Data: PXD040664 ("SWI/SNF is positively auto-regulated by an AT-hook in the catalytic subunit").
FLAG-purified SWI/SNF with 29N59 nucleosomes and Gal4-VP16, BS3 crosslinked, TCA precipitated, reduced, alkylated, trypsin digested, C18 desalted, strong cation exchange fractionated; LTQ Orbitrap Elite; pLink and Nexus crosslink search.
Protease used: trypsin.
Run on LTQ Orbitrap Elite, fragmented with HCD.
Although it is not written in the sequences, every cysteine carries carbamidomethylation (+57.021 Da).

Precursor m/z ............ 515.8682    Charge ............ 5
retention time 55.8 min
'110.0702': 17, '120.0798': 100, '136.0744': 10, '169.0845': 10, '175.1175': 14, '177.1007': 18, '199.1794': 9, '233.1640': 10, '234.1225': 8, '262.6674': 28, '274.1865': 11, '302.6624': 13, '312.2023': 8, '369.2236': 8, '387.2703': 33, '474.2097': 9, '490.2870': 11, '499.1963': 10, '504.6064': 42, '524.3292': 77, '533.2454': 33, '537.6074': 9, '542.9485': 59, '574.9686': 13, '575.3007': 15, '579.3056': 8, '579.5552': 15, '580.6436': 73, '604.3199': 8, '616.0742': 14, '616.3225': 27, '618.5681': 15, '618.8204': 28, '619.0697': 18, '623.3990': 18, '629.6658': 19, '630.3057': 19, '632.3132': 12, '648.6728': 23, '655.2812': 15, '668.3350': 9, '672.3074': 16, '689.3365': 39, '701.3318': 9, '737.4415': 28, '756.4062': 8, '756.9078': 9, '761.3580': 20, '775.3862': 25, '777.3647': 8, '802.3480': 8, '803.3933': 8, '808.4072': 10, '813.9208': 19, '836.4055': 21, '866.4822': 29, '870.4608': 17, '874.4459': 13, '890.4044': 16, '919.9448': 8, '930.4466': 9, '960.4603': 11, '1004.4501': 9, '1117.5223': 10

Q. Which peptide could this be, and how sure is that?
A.
  NFRDVGFLDNRDFIENVHLVR (0.99)

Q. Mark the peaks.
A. 110.0702 [Imm-H] | 120.0798 [Imm-F] | 175.1175 [y1] | 234.1225 [a2] | 262.6674 [y4 2+] | 274.1865 [y2] | 312.2023 [y5 2+] | 369.2236 [y6 2+] | 387.2703 [y3] | 490.2870 [y8 2+] | 504.6064 [y12 3+] | 524.3292 [y4] | 533.2454 [b4] | 542.9485 [y13 3+] | 580.6436 [y14 3+] | 604.3199 [a5] | 623.3990 [y5] | 629.6658 [y15 3+] | 632.3132 [b5] | 648.6728 [y16 3+] | 672.3074 [b6-NH3] | 689.3365 [b6] | 737.4415 [y6] | 756.4062 [y12 2+] | 756.9078 [y12 2+ isotope] | 808.4072 [a7] | 813.9208 [y13 2+] | 836.4055 [b7] | 866.4822 [y7] | 870.4608 [y14 2+] | 919.9448 [b15 2+]

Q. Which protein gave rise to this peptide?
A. Transcription factor PDR1 (PDR1, P12383), residues 559 to 579.

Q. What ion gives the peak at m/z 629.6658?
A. m/z 629.6658, ion y15 3+, the last 15 residues (FLDNRDFIENVHLVR), charge 3+.